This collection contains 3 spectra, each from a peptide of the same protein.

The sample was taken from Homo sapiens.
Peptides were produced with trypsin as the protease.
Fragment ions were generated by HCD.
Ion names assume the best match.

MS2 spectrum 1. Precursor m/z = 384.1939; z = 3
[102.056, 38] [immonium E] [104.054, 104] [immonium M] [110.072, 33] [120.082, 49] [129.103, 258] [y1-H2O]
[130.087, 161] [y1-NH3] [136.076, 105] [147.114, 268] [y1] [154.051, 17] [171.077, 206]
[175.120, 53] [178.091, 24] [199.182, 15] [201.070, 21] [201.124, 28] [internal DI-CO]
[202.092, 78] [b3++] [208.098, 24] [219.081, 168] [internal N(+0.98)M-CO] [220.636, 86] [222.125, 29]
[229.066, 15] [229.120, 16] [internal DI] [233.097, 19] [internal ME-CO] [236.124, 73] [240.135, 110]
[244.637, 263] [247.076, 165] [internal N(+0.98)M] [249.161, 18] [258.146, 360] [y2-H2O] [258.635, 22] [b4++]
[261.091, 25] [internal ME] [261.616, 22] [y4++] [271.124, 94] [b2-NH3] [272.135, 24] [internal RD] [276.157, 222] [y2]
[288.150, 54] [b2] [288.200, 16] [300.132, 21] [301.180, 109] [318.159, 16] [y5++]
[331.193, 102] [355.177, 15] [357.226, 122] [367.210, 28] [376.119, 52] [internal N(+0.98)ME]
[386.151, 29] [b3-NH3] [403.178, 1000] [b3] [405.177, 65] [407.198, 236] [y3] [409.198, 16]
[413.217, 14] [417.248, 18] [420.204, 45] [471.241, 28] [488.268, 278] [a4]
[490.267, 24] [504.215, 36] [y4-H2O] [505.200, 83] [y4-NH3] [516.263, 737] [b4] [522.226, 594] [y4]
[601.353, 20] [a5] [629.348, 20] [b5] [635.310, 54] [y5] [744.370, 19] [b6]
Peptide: MRDILN(+0.98)MEK
How sure: high, 99%
Lower-ranked matches: none

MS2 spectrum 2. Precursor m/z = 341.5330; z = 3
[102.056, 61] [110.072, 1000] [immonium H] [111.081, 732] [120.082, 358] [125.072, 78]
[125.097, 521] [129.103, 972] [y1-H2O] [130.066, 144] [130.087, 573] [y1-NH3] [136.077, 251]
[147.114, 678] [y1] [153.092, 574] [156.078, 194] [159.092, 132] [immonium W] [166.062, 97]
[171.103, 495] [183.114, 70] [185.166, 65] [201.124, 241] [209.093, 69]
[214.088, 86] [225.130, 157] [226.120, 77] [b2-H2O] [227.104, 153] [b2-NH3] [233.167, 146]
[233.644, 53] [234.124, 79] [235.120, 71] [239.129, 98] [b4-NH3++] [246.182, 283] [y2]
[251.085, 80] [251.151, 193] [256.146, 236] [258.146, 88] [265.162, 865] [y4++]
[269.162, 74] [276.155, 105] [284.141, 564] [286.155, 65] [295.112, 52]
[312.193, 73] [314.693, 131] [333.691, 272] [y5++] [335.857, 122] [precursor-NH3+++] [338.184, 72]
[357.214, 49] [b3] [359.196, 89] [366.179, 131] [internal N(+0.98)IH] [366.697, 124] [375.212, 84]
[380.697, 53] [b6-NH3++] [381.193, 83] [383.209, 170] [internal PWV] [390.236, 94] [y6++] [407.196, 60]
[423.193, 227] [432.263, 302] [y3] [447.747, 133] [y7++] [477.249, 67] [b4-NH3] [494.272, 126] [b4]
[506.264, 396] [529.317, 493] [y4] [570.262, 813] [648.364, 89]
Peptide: KN(+0.98)IHPWVK
How sure: high, 99%
Lower-ranked matches: none

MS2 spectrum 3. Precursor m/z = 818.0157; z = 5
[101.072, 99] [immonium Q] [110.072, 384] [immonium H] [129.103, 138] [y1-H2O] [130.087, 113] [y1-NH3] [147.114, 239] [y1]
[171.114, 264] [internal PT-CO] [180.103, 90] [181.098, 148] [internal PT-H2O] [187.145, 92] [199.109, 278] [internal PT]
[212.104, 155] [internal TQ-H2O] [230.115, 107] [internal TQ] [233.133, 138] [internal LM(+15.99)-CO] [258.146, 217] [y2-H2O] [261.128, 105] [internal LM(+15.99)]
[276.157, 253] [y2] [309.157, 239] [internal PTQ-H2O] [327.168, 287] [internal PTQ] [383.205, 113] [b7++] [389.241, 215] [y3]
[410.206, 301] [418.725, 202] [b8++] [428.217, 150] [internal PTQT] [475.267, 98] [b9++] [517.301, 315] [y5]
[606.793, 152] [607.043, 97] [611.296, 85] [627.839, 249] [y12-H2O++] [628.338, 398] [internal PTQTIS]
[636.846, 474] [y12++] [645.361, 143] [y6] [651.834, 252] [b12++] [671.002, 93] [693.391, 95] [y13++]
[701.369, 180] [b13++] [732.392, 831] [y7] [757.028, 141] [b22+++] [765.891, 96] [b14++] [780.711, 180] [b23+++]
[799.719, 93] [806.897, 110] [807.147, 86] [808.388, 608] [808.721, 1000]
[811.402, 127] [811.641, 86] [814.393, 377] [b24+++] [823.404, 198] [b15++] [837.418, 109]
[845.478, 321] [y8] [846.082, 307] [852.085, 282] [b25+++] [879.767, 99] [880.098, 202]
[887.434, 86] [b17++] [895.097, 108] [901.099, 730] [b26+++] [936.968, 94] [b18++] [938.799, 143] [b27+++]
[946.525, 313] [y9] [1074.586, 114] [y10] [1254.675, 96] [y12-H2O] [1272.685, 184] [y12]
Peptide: DGRVISHAISEHVEDAGVHSGDATLM(+15.99)LPTQTISQGAIEK
How sure: high, 99%
Lower-ranked matches: none

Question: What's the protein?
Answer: Carbamoyl-phosphate synthase [ammonia], mitochondrial (CPS1, P31327).

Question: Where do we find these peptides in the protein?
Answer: MRDILNMEK (881-889), KNIHPWVK (935-942), DGRVISHAISEHVEDAGVHSGDATLMLPTQTISQGAIEK (1184-1222).

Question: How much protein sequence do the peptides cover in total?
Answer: Coverage: 56 of 1500 residues, 4%.